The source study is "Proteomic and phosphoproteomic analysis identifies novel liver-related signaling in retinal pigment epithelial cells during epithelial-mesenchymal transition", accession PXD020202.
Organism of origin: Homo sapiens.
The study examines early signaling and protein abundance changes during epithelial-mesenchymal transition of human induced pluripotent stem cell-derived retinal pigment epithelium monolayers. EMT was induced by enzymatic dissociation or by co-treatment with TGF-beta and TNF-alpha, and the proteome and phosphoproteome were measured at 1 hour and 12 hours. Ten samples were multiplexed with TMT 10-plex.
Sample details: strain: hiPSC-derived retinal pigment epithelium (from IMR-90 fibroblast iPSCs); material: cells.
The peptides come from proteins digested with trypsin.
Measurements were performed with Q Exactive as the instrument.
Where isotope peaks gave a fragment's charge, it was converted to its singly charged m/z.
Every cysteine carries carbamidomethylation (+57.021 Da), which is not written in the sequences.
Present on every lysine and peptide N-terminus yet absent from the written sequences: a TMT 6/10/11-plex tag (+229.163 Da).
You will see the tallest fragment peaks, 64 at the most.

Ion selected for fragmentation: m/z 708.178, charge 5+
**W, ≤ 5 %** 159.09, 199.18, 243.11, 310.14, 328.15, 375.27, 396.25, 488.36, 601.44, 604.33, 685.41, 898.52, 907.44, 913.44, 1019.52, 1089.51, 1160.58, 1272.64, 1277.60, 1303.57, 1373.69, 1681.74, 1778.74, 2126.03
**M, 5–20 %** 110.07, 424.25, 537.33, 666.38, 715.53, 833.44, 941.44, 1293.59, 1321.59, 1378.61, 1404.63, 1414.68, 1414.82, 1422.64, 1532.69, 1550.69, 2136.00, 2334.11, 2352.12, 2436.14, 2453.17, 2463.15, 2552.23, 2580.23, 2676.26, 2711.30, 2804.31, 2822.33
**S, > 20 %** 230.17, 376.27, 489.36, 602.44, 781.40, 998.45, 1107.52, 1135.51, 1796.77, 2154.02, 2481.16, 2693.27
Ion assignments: b14 2154.02, y3 602.44, y2 489.36, y1 376.27, b8 1135.51, a8 1107.52, b17 2481.16, b7 998.45, tag ion 230.17, b13 1796.77, b5 781.40, b9 1321.59, b10 1422.64, b11 1550.69, a9 1293.59, b10-H2O 1404.63, b18 2580.23, y4 715.53, b17-H2O 2463.15, b2 424.25, b20 2822.33, b6 941.44, Imm-H 110.07, b16 2352.12, b14-H2O 2136.00, a17 2453.17, b16-H2O 2334.11, b20-H2O 2804.31, b11-H2O 1532.69, b4 666.38, b19-H2O 2676.26, b3 537.33, a18 2552.23, b12 1681.74, Imm-W 159.09, PTE internal 328.15, b13-H2O 1778.74, KPTE internal 685.41, a14 2126.03, PTE-H2O internal 310.14, MDK internal 604.33, a6 913.44, NQ internal 243.11, b9-H2O 1303.57, a2 396.25
Leading candidate: GHIEDCGHWTQMDKPTEVNQILIK - 0.99
PTMs: only the fixed ones
Chemical formula: C147[13C]12H253N38[15N]3O45S2
Calculated monoisotopic mass: 3535.8524 Da
Backbone bonds with an ion: 20 of 23
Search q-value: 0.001
Precursor neutral mass: 3535.854 Da